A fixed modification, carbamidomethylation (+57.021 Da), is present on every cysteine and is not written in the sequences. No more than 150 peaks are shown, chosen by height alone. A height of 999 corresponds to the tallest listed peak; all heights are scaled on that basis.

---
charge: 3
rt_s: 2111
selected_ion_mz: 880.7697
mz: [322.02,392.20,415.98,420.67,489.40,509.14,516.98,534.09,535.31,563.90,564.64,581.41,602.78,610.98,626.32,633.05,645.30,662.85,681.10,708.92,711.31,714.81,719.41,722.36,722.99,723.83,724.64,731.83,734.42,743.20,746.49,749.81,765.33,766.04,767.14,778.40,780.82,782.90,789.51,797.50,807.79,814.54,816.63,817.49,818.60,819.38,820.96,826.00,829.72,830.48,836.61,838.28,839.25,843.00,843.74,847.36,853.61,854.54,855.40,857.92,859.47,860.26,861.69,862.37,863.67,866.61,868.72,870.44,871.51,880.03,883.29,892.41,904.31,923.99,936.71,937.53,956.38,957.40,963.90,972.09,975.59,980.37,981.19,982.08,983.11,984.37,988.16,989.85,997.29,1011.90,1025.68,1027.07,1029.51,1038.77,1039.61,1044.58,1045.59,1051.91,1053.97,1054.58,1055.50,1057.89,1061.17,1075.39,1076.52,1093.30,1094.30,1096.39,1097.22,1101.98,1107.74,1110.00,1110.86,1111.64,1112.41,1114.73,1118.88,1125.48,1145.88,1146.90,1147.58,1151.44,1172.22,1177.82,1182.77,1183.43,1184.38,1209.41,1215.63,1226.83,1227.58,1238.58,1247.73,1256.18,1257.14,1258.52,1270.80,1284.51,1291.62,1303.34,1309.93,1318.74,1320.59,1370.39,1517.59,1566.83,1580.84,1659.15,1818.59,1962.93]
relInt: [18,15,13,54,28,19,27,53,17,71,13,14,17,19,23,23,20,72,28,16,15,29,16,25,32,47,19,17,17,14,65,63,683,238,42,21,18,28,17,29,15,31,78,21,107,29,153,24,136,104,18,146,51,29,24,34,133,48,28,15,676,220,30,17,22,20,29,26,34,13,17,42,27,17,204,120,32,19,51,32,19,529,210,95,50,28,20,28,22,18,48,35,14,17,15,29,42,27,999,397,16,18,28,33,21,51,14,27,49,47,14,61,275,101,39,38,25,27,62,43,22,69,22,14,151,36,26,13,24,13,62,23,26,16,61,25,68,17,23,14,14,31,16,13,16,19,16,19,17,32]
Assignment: VSYAIFSDVEPNPTTDTVNRGTEK
Match probability: 99%
Mods: none; Explained intensity: 34%; Backbone bonds with an ion: 10 of 23; Protein match: Aldehyde-alcohol dehydrogenase (C8U37_1337, A0A2T5I843); Position in protein: 517-540; Species: Trichococcus patagoniensis; Stretches of unproven order: V1-S2, Y3-A4, D8-V9, P11-N12, P13-T22
Explained peaks:
mz,ion
1318.74,y12+
765.33,y14++
829.72,y15++
936.71,y17++
980.37,y18++
1053.97,y19++
1110.86,y20++
1227.58,y22++
1182.77,b22++
1247.73,b23++
820.96,y15-H2O++

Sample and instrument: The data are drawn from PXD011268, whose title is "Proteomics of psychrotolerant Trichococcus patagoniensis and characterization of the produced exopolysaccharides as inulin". The sample analysed here came from Trichococcus patagoniensis. Experimental condition: strain: DSM 18806T; material: cells; treatment: growth at 30 °C; extract: French press lysate, in-gel tryptic digest; fraction: gel slice d. The enzyme used for digestion was trypsin. The peptide ions were fragmented by CID; the mass spectrometer was LTQ Orbitrap. Expect fragment mass errors of up to 0.5 m/z.